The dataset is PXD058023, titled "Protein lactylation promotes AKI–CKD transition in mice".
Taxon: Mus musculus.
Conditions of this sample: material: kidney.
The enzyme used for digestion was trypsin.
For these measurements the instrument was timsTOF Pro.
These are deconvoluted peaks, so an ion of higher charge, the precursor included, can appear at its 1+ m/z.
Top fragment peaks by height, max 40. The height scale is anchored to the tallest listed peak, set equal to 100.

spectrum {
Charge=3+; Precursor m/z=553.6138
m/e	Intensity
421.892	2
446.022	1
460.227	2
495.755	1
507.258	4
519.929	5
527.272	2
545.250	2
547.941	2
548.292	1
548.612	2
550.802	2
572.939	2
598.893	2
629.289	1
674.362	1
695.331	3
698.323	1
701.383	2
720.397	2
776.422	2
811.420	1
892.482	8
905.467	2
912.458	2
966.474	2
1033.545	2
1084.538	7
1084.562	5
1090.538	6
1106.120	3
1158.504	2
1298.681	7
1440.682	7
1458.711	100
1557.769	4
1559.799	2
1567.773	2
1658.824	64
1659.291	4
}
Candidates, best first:
* TVC[Carbamidomethyl]K[hydroxyisobutyryl]ATTHEIMGPK: 90%
Mods: carbamidomethylation on C3 and hydroxyisobutyrylation on K4; Calculated mass: 1657.8168 Da; Explained intensity: 75%; Backbone bonds with an ion: 8 of 13; Measured neutral mass: 1657.820 Da; Order not fixed by the main ion series: E9-K14
Identified fragments: y9^2 507.26, y13^3 519.93, precursor-NH3^3 547.94, b5-NH3 629.29, y6 674.36, y7 811.42, y8 912.46, y10 1084.54, y11 1298.68, y12-H2O 1440.68, y12 1458.71, y13 1557.77, precursor 1658.82